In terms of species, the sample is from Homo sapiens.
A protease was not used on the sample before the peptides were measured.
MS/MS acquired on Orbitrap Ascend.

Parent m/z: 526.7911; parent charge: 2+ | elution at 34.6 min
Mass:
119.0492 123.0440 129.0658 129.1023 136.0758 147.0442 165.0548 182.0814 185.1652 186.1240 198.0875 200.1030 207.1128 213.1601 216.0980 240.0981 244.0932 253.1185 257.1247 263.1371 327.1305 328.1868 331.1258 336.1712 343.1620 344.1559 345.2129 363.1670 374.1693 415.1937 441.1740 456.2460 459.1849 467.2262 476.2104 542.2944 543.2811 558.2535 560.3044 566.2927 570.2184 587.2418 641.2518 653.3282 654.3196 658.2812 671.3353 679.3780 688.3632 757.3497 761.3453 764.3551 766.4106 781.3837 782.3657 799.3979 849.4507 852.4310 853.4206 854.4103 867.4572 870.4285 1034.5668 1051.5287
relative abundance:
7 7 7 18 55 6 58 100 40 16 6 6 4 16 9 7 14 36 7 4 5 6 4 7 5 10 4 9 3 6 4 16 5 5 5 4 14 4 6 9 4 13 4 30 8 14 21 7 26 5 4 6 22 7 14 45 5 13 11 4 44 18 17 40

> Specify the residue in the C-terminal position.
The residue is tyrosine (Y).

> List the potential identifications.
GKTSLVERY (prob. 99%)

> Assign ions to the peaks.
182.08	y1
136.08	imm. Y
867.46	y7
766.41	y6
186.12	b2
566.29	y4
679.38	y5
849.45	y7-H2O
467.23	y3
Further peaks fit a co-eluting peptide: IVDQSQQAY/2 at m/z 526.26, with b2 213.16, y2 253.12, b3 328.19, b4 456.25, b5 543.28, b6 671.34, b7 799.40, b8 870.43